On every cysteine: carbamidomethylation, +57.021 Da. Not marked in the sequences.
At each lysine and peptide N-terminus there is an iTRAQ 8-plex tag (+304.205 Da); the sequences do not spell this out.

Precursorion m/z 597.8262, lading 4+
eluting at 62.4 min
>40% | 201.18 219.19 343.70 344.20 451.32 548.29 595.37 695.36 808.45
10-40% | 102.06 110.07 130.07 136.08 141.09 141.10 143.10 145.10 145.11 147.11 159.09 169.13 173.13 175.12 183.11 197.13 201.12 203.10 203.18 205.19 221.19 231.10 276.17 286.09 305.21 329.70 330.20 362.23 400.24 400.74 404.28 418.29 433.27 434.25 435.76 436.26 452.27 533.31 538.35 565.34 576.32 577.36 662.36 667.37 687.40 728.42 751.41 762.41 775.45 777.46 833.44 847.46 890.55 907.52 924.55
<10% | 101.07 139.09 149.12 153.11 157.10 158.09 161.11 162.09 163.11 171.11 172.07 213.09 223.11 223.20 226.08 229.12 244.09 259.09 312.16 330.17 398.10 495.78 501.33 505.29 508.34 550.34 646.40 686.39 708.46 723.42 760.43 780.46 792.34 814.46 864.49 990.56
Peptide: GADFLVTEVENGGSLGSK (near certain, 99%)
Molecular formula: C90[13C]14H170N26[15N]2O35 | Theoretical neutral mass: 2387.2794 Da | Matched intensity: 31% | Backbone bonds with an ion: 10 of 17 | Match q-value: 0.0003 | Protein match: Pyruvate kinase PKM (PKM, P14618) | Observed mass: 2387.276 Da | Order not fixed by the main ion series: T7-S14
Annotation:
451.32 y1
538.35 y2
595.37 y3
708.46 y4
847.46 y14 2+
362.23 b1
433.27 b2
548.29 b3
695.36 b4
808.45 b5
907.52 b6
577.36 y3-H2O
990.56 b7-H2O
667.37 a4
780.46 a5
312.16 internal-VTE-H2O
330.17 internal-VTE
102.06 imm(E)
305.21 intact tag

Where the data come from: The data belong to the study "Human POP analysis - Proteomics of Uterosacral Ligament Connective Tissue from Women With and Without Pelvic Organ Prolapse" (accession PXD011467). Material from Homo sapiens was analysed. Peptides were produced with trypsin as the protease. Data were collected on Q Exactive.